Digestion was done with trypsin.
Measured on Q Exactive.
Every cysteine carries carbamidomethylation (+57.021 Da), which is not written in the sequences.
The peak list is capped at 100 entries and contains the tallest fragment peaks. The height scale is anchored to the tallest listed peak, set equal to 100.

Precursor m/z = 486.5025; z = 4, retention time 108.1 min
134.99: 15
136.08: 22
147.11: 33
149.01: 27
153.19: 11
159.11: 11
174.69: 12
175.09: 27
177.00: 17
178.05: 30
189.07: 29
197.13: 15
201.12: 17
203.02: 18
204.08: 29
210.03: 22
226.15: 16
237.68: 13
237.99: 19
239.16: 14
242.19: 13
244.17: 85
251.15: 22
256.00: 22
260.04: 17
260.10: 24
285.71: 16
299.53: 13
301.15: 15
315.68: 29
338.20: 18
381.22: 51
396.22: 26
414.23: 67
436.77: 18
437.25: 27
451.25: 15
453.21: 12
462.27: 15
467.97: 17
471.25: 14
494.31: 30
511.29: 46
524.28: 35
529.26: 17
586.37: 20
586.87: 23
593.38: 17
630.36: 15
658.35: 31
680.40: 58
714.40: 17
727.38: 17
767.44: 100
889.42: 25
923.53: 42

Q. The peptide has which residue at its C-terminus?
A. Lysine [K].

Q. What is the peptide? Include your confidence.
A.
* DGKLPFCAMGVSSVIHPK, probability 99%

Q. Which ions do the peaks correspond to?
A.
y1+ 147.11
internal MG 189.07
y2-H2O+ 226.15
internal KL 242.19
y2+ 244.17
internal IH 251.15
internal AMG 260.10
b3+ 301.15
y3+ 381.22
b4-H2O+ 396.22
b4+ 414.23
internal SVIH 437.25
y9++ 462.27
y4+ 494.31
b5+ 511.29
y5+ 593.38
a6+ 630.36
b6+ 658.35
y7+ 767.44
b8+ 889.42
y9+ 923.53

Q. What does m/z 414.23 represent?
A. That peak, m/z 414.23, is b4+: the first 4 residues (DGKL), charge 1+.

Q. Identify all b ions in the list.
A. b3, b4, b5, b6 and b8.

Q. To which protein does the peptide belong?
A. Oxygen-dependent coproporphyrinogen-III oxidase, mitochondrial (CPOX, P36551, Homo sapiens), residues 233 to 250.